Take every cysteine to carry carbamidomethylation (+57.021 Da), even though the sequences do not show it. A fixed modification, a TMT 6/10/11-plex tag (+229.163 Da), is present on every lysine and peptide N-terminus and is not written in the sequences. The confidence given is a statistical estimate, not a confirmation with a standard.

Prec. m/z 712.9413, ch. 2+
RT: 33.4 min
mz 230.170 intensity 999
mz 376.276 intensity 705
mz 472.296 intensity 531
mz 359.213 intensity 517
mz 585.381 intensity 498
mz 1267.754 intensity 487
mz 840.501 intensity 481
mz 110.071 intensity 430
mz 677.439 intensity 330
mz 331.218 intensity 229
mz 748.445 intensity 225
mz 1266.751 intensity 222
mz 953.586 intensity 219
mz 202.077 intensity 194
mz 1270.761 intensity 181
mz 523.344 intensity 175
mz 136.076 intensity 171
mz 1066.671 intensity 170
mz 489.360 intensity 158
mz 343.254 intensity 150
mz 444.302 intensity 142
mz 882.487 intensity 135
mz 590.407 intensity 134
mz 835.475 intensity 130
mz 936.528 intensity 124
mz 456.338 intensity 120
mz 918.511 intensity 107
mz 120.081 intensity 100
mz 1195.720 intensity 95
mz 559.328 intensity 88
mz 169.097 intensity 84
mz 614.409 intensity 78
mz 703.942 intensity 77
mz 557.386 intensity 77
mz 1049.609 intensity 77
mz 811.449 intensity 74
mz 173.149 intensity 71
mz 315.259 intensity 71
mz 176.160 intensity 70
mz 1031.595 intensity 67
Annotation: imm(Y) (136.076) | cleaved tag (230.170) | a1 (331.218) | b1 (359.213) | y1 (376.276) | a2 (444.302) | b2 (472.296) | y2 (489.360) | a3 (557.386) | b3 (585.381) | y3 (590.407) | y4 (677.439) | prec-H2O(2+) (703.942) | b4 (748.445) | b5 (835.475) | y5 (840.501) | b6-H2O (918.511) | b6 (936.528) | y6 (953.586) | b7-H2O (1031.595) | b7 (1049.609) | y7 (1066.671)
Ranking:
#1 ELIYSTIK (prob. 99%)
Mods: only the fixed ones
Chemical formula: C61[13C]8H115N11[15N]2O18
Theoretical neutral mass: 1423.8692 Da
Precursor error: -0.8 ppm
Backbone bonds with an ion: 7 of 7
Neutral mass: 1423.868 Da
Order not shown by the fragments: none

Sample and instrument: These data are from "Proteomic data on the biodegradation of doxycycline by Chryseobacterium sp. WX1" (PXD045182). Derived from Chryseobacterium sp. P567. Sample details: strain: WX1; material: cells; time: 24 h; medium: doxycycline degradation medium. Peptides were produced with trypsin as the protease. Instrument and fragmentation method: Orbitrap Exploris 480, HCD.